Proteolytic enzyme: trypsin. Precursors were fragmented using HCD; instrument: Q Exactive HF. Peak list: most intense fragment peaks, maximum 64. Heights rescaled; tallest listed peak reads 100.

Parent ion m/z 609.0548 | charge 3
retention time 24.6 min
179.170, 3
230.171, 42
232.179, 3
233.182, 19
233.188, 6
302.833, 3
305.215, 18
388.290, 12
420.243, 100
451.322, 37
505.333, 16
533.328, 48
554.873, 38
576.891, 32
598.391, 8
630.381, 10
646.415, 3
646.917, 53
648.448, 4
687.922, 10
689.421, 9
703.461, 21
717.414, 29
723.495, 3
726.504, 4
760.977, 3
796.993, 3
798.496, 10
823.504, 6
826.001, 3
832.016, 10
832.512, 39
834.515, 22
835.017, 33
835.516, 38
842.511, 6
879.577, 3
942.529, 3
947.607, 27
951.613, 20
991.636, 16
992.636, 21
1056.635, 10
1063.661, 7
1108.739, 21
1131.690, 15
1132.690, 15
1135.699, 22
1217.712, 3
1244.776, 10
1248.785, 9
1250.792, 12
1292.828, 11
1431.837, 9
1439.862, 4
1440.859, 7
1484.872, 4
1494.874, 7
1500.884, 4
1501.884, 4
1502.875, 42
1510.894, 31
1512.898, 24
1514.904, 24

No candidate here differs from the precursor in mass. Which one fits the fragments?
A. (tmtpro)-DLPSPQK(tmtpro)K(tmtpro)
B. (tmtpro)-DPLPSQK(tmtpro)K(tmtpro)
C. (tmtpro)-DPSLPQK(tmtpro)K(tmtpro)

A. Compare the matched b and y ions: 13 for A, 7 for B and 8 for C.

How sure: very high, 99%
Labelled peaks: 451.322 is y1 | 1108.739 is y4 | 554.873 is y4^2 | 598.391 is y5^2 | 1292.828 is y6 | 646.917 is y6^2 | 703.461 is y7^2 | 420.243 is b1 | 533.328 is b2 | 630.381 is b3 | 717.414 is b4 | 942.529 is b6 | 687.922 is b7^2 | 505.333 is a2 | 689.421 is a4 | 842.511 is int. PSPQK(tmtpro) | 305.215 is intact tag